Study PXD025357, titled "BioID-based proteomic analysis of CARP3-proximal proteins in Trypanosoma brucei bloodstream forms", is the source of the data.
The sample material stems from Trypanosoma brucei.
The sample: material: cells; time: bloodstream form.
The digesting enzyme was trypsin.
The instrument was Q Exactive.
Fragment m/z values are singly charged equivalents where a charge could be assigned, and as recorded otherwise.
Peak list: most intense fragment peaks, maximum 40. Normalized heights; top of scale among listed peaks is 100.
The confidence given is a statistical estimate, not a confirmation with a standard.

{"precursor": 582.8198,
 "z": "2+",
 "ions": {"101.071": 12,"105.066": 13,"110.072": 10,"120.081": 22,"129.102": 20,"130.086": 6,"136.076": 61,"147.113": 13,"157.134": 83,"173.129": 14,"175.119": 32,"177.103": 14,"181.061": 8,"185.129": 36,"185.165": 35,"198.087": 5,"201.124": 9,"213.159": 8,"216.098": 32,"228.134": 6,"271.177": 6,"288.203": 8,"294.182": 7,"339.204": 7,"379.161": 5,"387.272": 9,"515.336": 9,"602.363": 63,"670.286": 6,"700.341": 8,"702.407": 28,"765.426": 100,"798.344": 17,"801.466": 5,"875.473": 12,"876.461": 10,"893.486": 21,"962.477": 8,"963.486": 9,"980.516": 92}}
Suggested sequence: ALSQYSQVLR, 0.99
PTMs: none | Precursor error: -4.1 ppm | Backbone bonds with an ion: 8 of 9 | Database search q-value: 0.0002 | Protein's organism: Trypanosoma brucei
Annotated peaks:
y6: 765.426
y8: 980.516
a2: 157.134
y5: 602.363
immonium Y: 136.076
b2: 185.129
int. VL-CO: 185.165
y1: 175.119
int. SQ: 216.098
y7: 893.486
int. LS-CO: 173.129
immonium Q: 101.071
y7-H2O: 875.473
y7-NH3: 876.461
int. LS: 201.124
y8-NH3: 963.486
y4: 515.336
y3: 387.272
int. VL: 213.159
y2: 288.203
int. QV: 228.134
y2-NH3: 271.177
int. SQ-H2O: 198.087
int. SQY: 379.161